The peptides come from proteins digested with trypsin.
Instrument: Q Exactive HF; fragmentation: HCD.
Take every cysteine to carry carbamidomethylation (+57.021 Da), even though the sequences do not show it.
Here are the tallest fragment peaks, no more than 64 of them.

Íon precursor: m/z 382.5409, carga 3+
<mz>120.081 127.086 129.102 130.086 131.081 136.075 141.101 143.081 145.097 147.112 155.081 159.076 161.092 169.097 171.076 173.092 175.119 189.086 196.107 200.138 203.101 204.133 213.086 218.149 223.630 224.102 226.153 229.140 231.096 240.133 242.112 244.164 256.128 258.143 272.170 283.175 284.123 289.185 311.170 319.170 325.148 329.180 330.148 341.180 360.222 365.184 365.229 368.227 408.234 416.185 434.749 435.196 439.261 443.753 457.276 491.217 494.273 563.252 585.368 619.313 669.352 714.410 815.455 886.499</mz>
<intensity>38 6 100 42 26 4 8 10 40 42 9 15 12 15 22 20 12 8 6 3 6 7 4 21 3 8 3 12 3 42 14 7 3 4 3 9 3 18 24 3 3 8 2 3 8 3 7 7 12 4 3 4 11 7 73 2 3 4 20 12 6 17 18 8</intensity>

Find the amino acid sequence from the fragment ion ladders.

The precursor sits at m/z 382.5409 with charge 3+, so the neutral mass is 1144.601 Da.

From the C-terminus, the y series, with water plus one proton (19.018) as its origin:
y1 147.112: +128.094 = K
y2 218.149: +71.037 = A
y3 289.185: +71.036 = A
y4 360.222: +71.037 = A
y5 457.276: +97.054 = P
y6 585.368: +128.092 = K
y7 714.410: +129.042 = E
y8 815.455: +101.045 = T
y9 886.499: +71.044 = A
How far from the last y ion to MH+? 259.11 = a gap consistent with C(+57.02) + V, or M + Q

Sequence with mass gaps: [gap 259.11]ATEKPAAAK.

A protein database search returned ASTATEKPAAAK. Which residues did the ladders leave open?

- AST: calculated 259.117, observed 259.11
Total: 1144.609 Da calculated, 1144.601 Da from the precursor.

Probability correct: 99%
Matched peaks:
| m/z | ion |
|---|---|
| 129.102 | y1-H2O |
| 130.086 | y1-NH3 |
| 131.081 | a2 |
| 141.101 | PA-CO internal |
| 143.081 | AA internal |
| 145.097 | y3 2+ |
| 147.112 | y1 |
| 155.081 | TA-H2O internal |
| 159.076 | b2 |
| 161.092 | ST-CO internal |
| 169.097 | PA internal |
| 171.076 | ST-H2O internal |
| 173.092 | TA internal |
| 189.086 | ST internal |
| 200.138 | y2-H2O |
| 203.101 | TE-CO internal |
| 213.086 | TE-H2O internal |
| 218.149 | y2 |
| 226.153 | KP internal |
| 229.140 | y5 2+ |
| 231.096 | TE internal |
| 240.133 | PAA internal |
| 242.112 | b3-H2O |
| 258.143 | EK internal |
| 289.185 | y3 |
| 311.170 | PAAA internal |
| 360.222 | y4 |
| 368.227 | KPAA internal |
| 408.234 | y8 2+ |
| 434.749 | y9-H2O 2+ |
| 443.753 | y9 2+ |
| 457.276 | y5 |
| 494.273 | y10 2+ |
| 585.368 | y6 |
| 714.410 | y7 |
| 815.455 | y8 |
| 886.499 | y9 |